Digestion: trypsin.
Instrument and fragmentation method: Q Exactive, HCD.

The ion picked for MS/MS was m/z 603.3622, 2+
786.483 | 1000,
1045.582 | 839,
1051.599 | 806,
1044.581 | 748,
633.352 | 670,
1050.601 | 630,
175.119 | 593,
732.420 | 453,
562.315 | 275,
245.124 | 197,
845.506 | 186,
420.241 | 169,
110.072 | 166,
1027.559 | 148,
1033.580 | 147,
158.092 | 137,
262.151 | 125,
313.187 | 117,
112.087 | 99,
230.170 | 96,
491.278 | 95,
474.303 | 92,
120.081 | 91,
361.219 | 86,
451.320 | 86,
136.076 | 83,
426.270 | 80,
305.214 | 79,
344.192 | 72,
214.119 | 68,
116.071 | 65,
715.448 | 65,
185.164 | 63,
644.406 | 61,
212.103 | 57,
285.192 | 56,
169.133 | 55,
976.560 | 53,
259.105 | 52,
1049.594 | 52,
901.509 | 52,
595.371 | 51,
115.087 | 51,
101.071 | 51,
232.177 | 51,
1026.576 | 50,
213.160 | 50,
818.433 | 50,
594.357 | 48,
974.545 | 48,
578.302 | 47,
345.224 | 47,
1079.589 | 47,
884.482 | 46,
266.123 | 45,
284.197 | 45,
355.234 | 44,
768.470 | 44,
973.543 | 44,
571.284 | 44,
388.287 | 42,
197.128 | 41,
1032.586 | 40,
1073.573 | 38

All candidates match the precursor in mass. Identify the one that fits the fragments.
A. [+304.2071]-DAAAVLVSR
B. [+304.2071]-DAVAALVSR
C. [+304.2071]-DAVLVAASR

Answer: A

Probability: 99%
Fragment assignments: 112.09 = immonium R-NH3, 158.09 = y1-NH3, 175.12 = y1, 185.16 = internal VL-CO, 213.16 = internal VL, 214.12 = internal AAA, 245.12 = y2-NH3, 262.15 = y2, 284.20 = internal AVL, 305.21 = tag ion, 313.19 = internal AAAV, 344.19 = y3-NH3, 355.23 = internal AAVL, 361.22 = y3, 420.24 = b1, 474.30 = y4, 491.28 = b2, 562.32 = b3, 594.36 = prec-H2O^2, 633.35 = b4, 644.41 = y6, 715.45 = y7, 732.42 = b5, 768.47 = y8-H2O, 786.48 = y8, 845.51 = b6